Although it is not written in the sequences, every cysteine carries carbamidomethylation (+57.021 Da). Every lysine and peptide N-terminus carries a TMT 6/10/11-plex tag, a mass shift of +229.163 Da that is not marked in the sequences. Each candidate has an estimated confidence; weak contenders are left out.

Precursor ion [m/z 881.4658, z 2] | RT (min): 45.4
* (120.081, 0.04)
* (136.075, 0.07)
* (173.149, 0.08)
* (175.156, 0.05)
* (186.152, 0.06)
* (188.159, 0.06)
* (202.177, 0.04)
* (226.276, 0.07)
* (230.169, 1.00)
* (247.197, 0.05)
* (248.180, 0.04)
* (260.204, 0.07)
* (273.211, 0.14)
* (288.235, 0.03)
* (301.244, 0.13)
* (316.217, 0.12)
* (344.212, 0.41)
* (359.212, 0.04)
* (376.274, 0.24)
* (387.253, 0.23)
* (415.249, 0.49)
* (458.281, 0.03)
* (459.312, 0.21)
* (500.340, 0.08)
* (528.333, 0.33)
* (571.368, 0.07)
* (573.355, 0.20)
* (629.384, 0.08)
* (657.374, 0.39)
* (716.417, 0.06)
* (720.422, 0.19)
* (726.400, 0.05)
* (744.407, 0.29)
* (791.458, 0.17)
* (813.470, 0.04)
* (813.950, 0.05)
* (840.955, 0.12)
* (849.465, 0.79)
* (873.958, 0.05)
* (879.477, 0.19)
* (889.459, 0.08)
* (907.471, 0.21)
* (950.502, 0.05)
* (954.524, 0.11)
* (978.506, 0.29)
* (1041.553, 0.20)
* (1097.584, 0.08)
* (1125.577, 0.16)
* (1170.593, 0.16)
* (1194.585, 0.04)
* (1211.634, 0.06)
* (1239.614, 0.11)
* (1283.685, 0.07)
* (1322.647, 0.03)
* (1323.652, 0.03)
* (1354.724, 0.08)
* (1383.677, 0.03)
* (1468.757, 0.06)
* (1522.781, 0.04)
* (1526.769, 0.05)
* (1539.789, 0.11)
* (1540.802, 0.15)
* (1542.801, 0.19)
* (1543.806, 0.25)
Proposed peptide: NALESYAFNM[Oxidation]K
Assignment confidence: 0.99
Precursor error: -0.1 ppm | Intensity explained: 76% | Cleavages seen: 10 of 10 | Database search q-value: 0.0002 | Neutral mass: 1760.917 Da | Residues the ladder does not order: none
Explained peaks: imm(F) 120.081; imm(Y) 136.075; whole tag 230.169; a1 316.217; b1 344.212; y1 376.274; a2 387.253; b2 415.249; y2-CH4SO 459.312; a3 500.340; b3 528.333; y3-CH4SO 573.355; a4 629.384; b4 657.374; y4-CH4SO 720.422; b5-H2O 726.400; b5 744.407; y5-CH4SO 791.458; prec-CH4SO 2+ 849.465; a6 879.477; b6-H2O 889.459; b6 907.471; y6-CH4SO 954.524; b7 978.506; y7-CH4SO 1041.553; a8 1097.584; b8 1125.577; y8-CH4SO 1170.593; b9 1239.614; y9-CH4SO 1283.685; b10-CH4SO 1322.647; b10-CH4SO isotope 1323.652; y10-CH4SO 1354.724

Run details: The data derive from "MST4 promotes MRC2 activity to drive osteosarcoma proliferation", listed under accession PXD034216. Organism(s): Homo sapiens. The sample: strain: SaOS-2; material: osteosarcoma cells; tmt mix: MST4 overexpression and empty vector control, three replicates each. Cleaved with trypsin. Instrument = Orbitrap Fusion; fragmentation = HCD.